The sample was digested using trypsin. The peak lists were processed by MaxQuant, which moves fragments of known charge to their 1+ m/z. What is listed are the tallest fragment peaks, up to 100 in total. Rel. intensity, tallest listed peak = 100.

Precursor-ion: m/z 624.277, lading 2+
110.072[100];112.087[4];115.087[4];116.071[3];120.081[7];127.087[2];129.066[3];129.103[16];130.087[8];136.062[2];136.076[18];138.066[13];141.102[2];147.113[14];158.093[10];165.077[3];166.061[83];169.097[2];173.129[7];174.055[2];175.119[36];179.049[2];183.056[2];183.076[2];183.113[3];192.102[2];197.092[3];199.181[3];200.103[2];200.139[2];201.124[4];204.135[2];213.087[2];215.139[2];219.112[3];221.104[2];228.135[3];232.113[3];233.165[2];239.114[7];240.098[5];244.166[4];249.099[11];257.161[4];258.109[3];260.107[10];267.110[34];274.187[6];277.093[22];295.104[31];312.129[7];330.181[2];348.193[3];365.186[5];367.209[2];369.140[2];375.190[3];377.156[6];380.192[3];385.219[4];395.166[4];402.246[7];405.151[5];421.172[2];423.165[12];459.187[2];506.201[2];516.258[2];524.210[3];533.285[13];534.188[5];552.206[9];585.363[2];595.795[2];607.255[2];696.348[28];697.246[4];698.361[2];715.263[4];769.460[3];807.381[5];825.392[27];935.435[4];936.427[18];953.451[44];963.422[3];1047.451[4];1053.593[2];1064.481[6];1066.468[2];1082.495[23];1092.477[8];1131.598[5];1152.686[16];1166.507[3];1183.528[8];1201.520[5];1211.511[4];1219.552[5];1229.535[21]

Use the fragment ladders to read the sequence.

Precursor (2+) at m/z 624.277: neutral mass 1246.539 Da.

y ions in order from the C-terminus, measured from water plus a proton (19.018):
y1 175.119: +156.101 = R
y2 274.187: +99.068 = V
y3 402.246: +128.059 = Q
y4 533.285: +131.039 = M
y5 696.348: +163.063 = Y
y6 825.392: +129.044 = E
y7 953.451: +128.059 = Q
y8 1082.495: +129.044 = E
What remains between the final y ion and the whole peptide (MH+)? 165.05 = H with the terminal +27.99

Reading the b ions from the N-terminus, with a proton (1.007) as the start:
b1 166.061: +165.054 = H with the terminal +27.99
b2 295.104: +129.043 = E
b3 423.165: +128.061 = Q
b4 552.206: +129.041 = E
b5 715.263: +163.057 = Y

[Formyl]-HEQEYMQVR matches; calculated mass 1246.540 Da.

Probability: 0.90
Labelled peaks:
y1	175.119
y2	274.187
y3	402.246
y4	533.285
y5	696.348
y6	825.392
y7	953.451
y8	1082.495
b1	166.061
b2	295.104
b3	423.165
b4	552.206
b5	715.263
y1-NH3	158.093
y2-NH3	257.161
y3-NH3	385.219
y4-NH3	516.258
y6-H2O	807.381
y7-H2O	935.435
y7-NH3	936.427
y8-H2O	1064.481
b2-H2O	277.093
b3-H2O	405.151
a1	138.066
a2	267.110
a3	395.166
a4	524.210
int. QV-CO	200.139
int. QV	228.135
int. MQ-CO	232.113
int. EQ-H2O	240.098
int. EQ	258.109
int. MQ	260.107
int. QEY	421.172
H immonium	110.072
R-NH3 immonium	112.087
Y immonium	136.076